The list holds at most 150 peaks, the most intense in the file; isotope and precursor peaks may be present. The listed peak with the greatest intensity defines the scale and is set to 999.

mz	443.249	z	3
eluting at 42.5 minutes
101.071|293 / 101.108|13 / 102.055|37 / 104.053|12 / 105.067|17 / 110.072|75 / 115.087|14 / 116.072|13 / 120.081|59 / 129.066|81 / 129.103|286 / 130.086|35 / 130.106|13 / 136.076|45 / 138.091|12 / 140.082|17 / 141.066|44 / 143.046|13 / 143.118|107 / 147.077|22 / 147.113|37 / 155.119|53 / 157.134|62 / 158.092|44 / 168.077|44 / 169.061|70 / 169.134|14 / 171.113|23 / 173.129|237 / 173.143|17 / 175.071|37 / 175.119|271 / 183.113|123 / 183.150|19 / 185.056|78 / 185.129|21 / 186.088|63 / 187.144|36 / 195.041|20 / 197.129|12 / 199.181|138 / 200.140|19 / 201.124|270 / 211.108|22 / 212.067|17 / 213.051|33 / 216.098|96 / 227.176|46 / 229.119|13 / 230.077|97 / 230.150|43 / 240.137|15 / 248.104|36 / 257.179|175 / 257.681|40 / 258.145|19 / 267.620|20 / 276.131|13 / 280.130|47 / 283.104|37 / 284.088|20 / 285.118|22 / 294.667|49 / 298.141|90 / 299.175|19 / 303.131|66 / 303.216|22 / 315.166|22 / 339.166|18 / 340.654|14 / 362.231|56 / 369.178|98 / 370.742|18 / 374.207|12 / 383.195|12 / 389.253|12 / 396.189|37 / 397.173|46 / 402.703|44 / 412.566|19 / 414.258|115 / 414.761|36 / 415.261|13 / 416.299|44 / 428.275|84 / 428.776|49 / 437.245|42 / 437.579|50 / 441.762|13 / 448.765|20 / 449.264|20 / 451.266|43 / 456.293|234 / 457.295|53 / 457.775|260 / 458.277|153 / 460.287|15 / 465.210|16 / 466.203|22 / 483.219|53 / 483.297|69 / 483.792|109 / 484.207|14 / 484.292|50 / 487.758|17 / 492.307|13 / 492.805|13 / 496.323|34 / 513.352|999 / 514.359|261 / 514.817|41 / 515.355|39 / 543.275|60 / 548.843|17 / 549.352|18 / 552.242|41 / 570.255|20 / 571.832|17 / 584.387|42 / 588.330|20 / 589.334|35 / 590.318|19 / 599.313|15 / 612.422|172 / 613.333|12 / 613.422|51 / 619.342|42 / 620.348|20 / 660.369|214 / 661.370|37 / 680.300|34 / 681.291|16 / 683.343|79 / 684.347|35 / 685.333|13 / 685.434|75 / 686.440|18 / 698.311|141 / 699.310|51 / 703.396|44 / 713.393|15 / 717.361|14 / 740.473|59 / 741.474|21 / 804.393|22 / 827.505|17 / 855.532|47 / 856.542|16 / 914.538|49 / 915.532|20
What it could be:
1. QGN[Deamidated]LSSQVPLKR	firm, 99%
Modifications: deamidation on N3
Share of listed intensity explained: 54%
Backbone bonds with an ion: 9 of 11
From protein: DNA-dependent protein kinase catalytic subunit (PRKDC, P78527)
Location: 3148-3159
Protein's organism: Homo sapiens
Precursor neutral mass: 1326.725 Da
Residues the ladder does not order: Q1-G2, N3-L4
Ions assigned: y1 +R (175.12); y2 +K (303.22); y3 +L (416.30); y4 +P (513.35); y4 2+ (257.18); y5 +V (612.42); y6 +Q (740.47); y6 2+ (370.74); y7 +S (827.51); y7 2+ (414.26); y8 +S (914.54); y8 2+ (457.78); y10 2+ +N[Deamidated]L (571.83); b2 +QG (186.09); y3-NH3 2+ (200.14); y4-NH3 (496.32); y6-NH3 2+ (362.23); y8-NH3 2+ (449.26); b2-H2O (168.08); b2-NH3 (169.06); b3-H2O (283.10); b3-NH3 (284.09); b4-H2O (396.19); b4-NH3 (397.17); b5-H2O (483.22); b5-NH3 (484.21); b6-H2O (570.26); b7-H2O (698.31); a1 (101.07); a2 (158.09); prec-H2O 3+ (437.25); prec-NH3 3+ (437.58); int SS-CO (147.08); int VP-CO (169.13); int LS-CO (173.13); int SS (175.07); int LS-H2O (183.11); int VP (197.13); int LS (201.12); int SQ (216.10); int N[Deamidated]L (229.12); int SSQ-H2O (285.12); int SSQ (303.13); int SQV (315.17); K immonium (101.11); y4 2+ M+1 (257.68); y7 2+ M+1 (414.76); y7 2+ M+2 (415.26); y8 2+ M+1 (458.28); y4 M+1 (514.36); y5 M+1 (613.42); b7-H2O M+1 (699.31); y6 M+1 (741.47)

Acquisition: Taxon: Homo sapiens. Recorded for this sample: treatment: SP1 motif DNA; method: label-free. The protease used was trypsin. Fragmented using HCD.